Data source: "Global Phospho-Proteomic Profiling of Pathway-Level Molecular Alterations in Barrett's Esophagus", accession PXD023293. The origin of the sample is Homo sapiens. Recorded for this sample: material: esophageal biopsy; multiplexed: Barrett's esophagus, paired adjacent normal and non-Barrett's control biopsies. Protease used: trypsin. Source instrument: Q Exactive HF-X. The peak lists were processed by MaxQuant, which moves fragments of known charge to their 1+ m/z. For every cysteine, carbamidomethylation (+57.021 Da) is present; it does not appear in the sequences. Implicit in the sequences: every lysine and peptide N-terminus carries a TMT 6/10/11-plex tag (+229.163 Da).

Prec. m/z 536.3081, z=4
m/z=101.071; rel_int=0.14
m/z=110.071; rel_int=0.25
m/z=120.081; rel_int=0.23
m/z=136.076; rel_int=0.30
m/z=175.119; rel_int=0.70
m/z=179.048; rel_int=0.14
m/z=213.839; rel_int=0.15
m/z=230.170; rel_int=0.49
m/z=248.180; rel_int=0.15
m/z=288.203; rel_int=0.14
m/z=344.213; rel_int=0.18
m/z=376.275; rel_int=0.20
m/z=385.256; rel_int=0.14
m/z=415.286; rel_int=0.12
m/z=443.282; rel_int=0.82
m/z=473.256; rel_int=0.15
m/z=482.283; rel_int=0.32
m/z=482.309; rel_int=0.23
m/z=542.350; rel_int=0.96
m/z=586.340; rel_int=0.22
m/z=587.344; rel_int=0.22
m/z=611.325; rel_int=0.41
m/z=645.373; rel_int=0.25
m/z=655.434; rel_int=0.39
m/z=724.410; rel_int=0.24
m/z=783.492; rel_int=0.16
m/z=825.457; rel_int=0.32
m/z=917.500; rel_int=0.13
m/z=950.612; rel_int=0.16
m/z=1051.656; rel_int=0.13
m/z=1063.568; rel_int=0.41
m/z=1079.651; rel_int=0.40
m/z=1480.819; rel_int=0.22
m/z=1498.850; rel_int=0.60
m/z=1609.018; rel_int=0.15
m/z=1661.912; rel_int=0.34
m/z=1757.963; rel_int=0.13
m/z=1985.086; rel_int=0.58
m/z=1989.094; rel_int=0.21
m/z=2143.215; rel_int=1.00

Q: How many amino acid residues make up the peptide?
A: 13 amino acid residues.

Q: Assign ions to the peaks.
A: 175.12 = y1 +R, 288.20 = y2 +L, 385.26 = y3 +P, 482.31 = y4 +P, 645.37 = y5 +Y, 1063.57 = y8 +FRD, 950.61 = b4, 1079.65 = b5 +E, 1757.96 = b10, 1480.82 = b8-NH3, 1051.66 = a5, 120.08 = imm F, 136.08 = imm Y, 230.17 = cleaved tag

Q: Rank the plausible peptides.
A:
  SYLKEFRDYPPLR | 99%